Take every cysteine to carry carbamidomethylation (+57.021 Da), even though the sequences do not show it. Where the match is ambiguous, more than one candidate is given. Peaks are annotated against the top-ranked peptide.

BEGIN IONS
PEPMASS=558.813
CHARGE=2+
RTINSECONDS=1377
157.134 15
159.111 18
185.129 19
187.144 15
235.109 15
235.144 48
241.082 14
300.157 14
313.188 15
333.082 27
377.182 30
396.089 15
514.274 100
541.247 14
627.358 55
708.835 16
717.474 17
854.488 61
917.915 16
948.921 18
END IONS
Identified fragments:
* 514.274 = y5
* 627.358 = y6 +L
* 854.488 = y8 +NI
* 377.182 = b3 +YVN
* 235.144 = a2
Likeliest peptide: YVNILPANGR (0.90)
Mods: none
Explained intensity: 54%
Measured neutral mass: 1115.611 Da
Order not fixed by the main ion series: Y1-V2, P6-R10

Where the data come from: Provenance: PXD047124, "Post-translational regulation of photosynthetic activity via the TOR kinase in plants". The sample was obtained from Nicotiana benthamiana. Experimental condition: material: leaf; treatment: biotin labelling; extract: streptavidin enrichment of biotinylated proteins. Proteolytic enzyme: trypsin. Recorded with HCD fragmentation (instrument: Q Exactive).